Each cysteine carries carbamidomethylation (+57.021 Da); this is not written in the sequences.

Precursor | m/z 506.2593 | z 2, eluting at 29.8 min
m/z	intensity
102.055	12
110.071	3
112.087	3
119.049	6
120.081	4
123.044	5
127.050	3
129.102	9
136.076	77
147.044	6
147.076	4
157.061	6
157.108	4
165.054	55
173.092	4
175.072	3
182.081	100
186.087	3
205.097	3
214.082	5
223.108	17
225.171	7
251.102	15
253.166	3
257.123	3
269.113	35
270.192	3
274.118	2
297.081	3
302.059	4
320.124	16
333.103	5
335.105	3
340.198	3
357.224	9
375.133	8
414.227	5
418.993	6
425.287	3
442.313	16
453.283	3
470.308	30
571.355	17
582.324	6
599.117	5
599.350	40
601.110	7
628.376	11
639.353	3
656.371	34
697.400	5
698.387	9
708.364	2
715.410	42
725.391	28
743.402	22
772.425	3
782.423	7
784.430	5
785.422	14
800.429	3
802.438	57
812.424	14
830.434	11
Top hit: RLSLEGSSY, secure
Formula: C43H70N12O16 | Precursor mass error: +0.8 ppm | Bond coverage: 7 of 8 | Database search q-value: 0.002 | Protein's organism: Pseudomonas aeruginosa | Order not shown by the fragments: R1-L2
Peaks accounted for:
mz,ion
102.055,Imm-E
112.087,Imm-R-NH3
136.076,Imm-Y
147.076,int(SS-CO)
157.061,int(SS-H2O)
175.072,int(SS)
182.081,y1
251.102,y2-H2O
253.166,b2-NH3
269.113,y2
270.192,b2
340.198,b3-NH3
357.224,b3
442.313,a4
453.283,b4-NH3
470.308,b4
571.355,a5
582.324,b5-NH3
599.350,b5
628.376,a6
656.371,b6
715.410,a7
725.391,b7-H2O
743.402,b7
802.438,a8
812.424,b8-H2O
830.434,b8

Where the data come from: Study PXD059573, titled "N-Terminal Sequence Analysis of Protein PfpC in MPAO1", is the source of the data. The sample derives from Pseudomonas aeruginosa PAO1. Experimental condition: strain: MPAO1; extract: in-gel protease digest. Protease used: chymotrypsin. MS used: Q Exactive HF.